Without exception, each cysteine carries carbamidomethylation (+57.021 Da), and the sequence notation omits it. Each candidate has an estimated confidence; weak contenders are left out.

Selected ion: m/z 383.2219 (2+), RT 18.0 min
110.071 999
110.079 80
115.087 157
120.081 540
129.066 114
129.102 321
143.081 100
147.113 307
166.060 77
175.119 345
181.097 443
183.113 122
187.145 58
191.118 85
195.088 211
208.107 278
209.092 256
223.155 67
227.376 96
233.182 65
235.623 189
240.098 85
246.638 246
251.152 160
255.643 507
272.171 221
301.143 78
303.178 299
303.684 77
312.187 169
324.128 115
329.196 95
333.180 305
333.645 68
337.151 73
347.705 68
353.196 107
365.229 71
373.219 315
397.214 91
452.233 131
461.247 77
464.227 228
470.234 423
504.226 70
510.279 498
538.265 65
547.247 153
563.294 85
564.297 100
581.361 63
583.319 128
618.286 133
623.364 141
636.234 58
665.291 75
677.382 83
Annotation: {"110.071": "immonium H", "115.087": "a2+", "143.081": "b2+", "175.119": "y1+", "246.638": "y4-H2O++", "255.643": "y4++", "272.171": "y2+", "303.178": "y5-H2O++", "312.187": "y5++", "347.705": "y6++", "373.219": "y3+", "510.279": "y4+", "623.364": "y5+", "677.382": "y6-NH3+"}
Assignment: AAIHTPR [very strong, 99%]
Modifications: none; Bond coverage: 6 of 6; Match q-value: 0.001

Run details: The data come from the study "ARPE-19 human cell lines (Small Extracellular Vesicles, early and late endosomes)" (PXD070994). The sample originates from Homo sapiens. Sample conditions: strain: ARPE-19; material: small extracellular vesicles. Digestion was done with trypsin. Instrument | Q Exactive HF.